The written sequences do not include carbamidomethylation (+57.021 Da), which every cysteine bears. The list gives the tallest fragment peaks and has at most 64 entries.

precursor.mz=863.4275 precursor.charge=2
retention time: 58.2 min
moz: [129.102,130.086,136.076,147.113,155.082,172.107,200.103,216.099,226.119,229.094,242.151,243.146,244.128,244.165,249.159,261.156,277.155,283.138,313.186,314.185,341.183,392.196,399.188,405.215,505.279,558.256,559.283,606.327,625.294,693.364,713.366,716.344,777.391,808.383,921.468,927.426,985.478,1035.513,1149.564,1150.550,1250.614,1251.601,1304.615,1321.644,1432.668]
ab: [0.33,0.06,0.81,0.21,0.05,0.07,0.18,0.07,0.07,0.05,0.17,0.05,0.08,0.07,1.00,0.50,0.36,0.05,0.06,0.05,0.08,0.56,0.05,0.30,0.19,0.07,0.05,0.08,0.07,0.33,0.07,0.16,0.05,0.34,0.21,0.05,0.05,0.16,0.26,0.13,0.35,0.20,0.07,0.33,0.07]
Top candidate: YLQATNNLDSTIMNK (near certain, 99%)
PTMs: none
Backbone bonds with an ion: 13 of 14
Species: Dreissena polymorpha
Observed mass: 1724.840 Da
Order not shown by the fragments: Y1-L2
Peak identities: 147.113 is y1 +K; 261.156 is y2 +N; 392.196 is y3 +M; 505.279 is y4 +I; 606.327 is y5 +T; 693.364 is y6 +S; 808.383 is y7 +D; 921.468 is y8 +L; 1035.513 is y9 +N; 1149.564 is y10 +N; 1250.614 is y11 +T; 1321.644 is y12 +A; 277.155 is b2 +YL; 405.215 is b3 +Q; 129.102 is y1-H2O; 130.086 is y1-NH3; 243.146 is y2-H2O; 244.128 is y2-NH3; 1304.615 is y12-NH3; 1432.668 is y13-NH3; 716.344 is y13-H2O(2+); 559.283 is b5-H2O; 249.159 is a2; 172.107 is internal-QA-CO; 200.103 is internal-QA; 216.099 is internal-TN; 229.094 is internal-NN; 242.151 is internal-LQ; 313.186 is internal-LQA; 136.076 is imm Y

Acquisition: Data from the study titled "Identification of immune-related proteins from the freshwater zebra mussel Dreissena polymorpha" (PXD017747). The sample was obtained from Dreissena polymorpha. Digest: trypsin. The mass spectrometer was Q Exactive HF.